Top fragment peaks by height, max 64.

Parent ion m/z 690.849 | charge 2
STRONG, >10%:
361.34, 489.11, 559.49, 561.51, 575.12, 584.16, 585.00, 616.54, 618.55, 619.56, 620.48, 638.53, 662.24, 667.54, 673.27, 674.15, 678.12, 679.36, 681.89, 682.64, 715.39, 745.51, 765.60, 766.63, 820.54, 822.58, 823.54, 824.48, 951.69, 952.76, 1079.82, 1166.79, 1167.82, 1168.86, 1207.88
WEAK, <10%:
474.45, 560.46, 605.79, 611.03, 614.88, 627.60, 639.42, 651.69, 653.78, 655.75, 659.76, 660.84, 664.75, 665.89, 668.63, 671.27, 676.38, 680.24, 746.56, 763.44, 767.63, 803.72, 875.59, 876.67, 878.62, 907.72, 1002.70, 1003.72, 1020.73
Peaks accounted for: 361.34 = y2 +WR, 474.45 = y3 +L, 561.51 = y4 +S, 618.55 = y5 +G, 765.60 = y6 +F, 822.58 = y7 +G, 951.69 = y8 +E, 1079.82 = y9 +Q, 1166.79 = y10 +S, 584.16 = y10²⁺, 559.49 = b5, 616.54 = b6 +G, 763.44 = b7 +F, 820.54 = b8 +G, 907.72 = b9 +S, 1020.73 = b10 +L, 745.51 = b7-H2O, 1002.70 = b10-H2O, 1003.72 = b10-NH3, 681.89 = p-H2O²⁺, 560.46 = b5 isotope, 619.56 = y5 isotope, 823.54 = y7 isotope
Suggested sequence: TISQEGFGSLWR
P(correct): 99%
Elemental formula: C62H93N17O19; Matched intensity: 48%; From protein: ADP/ATP translocase (SELMODRAFT_230650, D8R367); Organism: Selaginella moellendorffii; Observed mass: 1379.683 Da

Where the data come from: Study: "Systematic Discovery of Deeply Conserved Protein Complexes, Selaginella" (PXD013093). The biological material was derived from Selaginella moellendorffii. The sample: run type: fraction series; material: green tissue; extract: native protein extract, size exclusion chromatography; fraction: SEC fraction 04. Proteolysis was carried out with trypsin. The spectra were recorded on Orbitrap Fusion Lumos. Fragment tolerance: 0.5 m/z.